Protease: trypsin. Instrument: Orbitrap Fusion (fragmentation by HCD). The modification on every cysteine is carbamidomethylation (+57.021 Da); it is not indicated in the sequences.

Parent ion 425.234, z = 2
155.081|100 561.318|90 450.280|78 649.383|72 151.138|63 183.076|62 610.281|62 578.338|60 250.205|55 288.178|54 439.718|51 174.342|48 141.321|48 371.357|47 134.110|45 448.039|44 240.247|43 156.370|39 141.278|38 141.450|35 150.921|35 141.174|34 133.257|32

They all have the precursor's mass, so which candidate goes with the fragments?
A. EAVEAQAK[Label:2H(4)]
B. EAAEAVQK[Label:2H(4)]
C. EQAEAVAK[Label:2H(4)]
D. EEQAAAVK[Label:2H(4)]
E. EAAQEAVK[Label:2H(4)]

E
Matched b and y ions stand at 2 for A, 3 for B, 1 for C, 2 for D and 5 for E.

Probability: 99%
Assignments:
| m/z | ion |
|---|---|
| 561.318 | y5-NH3+ |
| 450.280 | y4+ |
| 649.383 | y6+ |
| 151.138 | y1+ |
| 183.076 | b2-H2O+ |
| 578.338 | y5+ |
| 250.205 | y2+ |
| 134.110 | y1-NH3+ |